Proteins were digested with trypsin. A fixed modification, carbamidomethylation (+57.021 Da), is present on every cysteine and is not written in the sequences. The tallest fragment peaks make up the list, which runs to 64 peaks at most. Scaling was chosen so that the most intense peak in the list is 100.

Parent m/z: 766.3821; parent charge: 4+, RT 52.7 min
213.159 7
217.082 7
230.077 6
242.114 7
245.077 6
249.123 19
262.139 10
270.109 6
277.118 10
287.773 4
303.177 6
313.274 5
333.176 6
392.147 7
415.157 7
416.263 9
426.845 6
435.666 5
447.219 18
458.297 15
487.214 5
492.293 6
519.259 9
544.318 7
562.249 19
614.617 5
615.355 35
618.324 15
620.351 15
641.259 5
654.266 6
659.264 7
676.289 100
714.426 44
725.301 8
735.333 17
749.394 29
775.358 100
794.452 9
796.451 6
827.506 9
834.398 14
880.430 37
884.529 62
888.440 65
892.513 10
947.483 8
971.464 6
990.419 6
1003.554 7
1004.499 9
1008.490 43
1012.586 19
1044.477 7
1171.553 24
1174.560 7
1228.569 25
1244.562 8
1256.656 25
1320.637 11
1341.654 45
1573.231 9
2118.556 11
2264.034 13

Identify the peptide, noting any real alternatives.
LAVAHQEMQYGISEGKFDAVIVNDNADK
Reliability: strong, 90%

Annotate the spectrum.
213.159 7 VI internal
217.082 7 SE internal
230.077 6 ND internal
242.114 7 unknown
245.077 6 unknown
249.123 19 unknown
262.139 10 y2
270.109 6 unknown
277.118 10 unknown
287.773 4 unknown
303.177 6 unknown
313.274 5 unknown
333.176 6 y3
392.147 7 unknown
415.157 7 NDNA internal
416.263 9 unknown
426.845 6 unknown
435.666 5 unknown
447.219 18 y4
458.297 15 unknown
487.214 5 unknown
492.293 6 b5
519.259 9 unknown
544.318 7 unknown
562.249 19 y5
614.617 5 unknown
615.355 35 unknown
618.324 15 unknown
620.351 15 b6
641.259 5 unknown
654.266 6 unknown
659.264 7 y6-NH3
676.289 100 y6
714.426 44 unknown
725.301 8 unknown
735.333 17 unknown
749.394 29 b7
775.358 100 y7
794.452 9 unknown
796.451 6 unknown
827.506 9 unknown
834.398 14 unknown
880.430 37 b8
884.529 62 unknown
888.440 65 y8
892.513 10 unknown
947.483 8 unknown
971.464 6 unknown
990.419 6 unknown
1003.554 7 unknown
1004.499 9 unknown
1008.490 43 b9
1012.586 19 unknown
1044.477 7 unknown
1171.553 24 b10
1174.560 7 unknown
1228.569 25 b11
1244.562 8 unknown
1256.656 25 unknown
1320.637 11 y12
1341.654 45 b12
1573.231 9 unknown
2118.556 11 unknown
2264.034 13 unknown
Apparently also in the isolation window: FEDEQGLVAQLQR/2 at m/z 766.89, with b2 277.118; y2 303.177; b3 392.147; y3 416.263; y4 544.318; y5 615.355; y6 714.426; y7 827.506; y8 884.529; y9 1012.586; y11 1256.656